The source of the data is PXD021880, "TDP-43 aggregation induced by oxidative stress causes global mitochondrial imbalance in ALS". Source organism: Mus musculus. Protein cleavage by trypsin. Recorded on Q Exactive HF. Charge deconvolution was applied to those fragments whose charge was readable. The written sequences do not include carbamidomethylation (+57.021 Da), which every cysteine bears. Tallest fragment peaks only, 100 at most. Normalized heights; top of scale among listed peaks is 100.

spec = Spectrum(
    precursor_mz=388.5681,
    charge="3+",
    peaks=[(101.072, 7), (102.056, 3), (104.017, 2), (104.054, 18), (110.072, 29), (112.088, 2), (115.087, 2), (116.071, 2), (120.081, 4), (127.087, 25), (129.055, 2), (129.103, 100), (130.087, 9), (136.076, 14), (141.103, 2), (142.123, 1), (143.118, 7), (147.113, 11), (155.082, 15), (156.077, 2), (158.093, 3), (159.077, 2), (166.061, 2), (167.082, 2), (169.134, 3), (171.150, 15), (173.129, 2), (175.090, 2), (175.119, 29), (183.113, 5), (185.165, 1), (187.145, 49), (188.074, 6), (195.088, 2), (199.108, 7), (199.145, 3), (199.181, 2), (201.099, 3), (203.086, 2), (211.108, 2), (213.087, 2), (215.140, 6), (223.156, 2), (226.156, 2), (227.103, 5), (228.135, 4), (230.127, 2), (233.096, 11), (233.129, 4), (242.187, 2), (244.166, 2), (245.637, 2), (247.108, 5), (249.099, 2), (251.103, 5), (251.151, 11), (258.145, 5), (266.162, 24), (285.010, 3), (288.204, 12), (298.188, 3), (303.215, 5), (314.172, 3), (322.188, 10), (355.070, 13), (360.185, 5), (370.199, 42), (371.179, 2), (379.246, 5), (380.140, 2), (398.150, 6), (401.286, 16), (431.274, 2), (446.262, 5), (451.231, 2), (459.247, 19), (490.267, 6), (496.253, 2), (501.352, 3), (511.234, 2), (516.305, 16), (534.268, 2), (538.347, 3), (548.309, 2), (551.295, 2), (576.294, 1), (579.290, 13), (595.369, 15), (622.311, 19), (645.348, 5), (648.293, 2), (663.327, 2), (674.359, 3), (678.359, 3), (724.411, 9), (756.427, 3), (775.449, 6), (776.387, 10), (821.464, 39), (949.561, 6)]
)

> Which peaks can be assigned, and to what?
imm. E 102.056 | imm. H 110.072 | imm. R-NH3 112.088 | y1-NH3 158.093 | y1 175.119 | a2 187.145 | b2 215.140 | y2 288.204 | y5²⁺ 298.188 | y3 401.286 | int. PEGHI 534.268 | y4 538.347 | y5 595.369 | y6 724.411 | y7 821.464 | y8 949.561

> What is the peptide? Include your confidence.
TLKPEGHILR
Estimated probability: 99%

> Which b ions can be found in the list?
b2.

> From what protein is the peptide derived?
Ribosome biogenesis protein NOP53 (Nop53, Q8BK35), residues 436 to 445.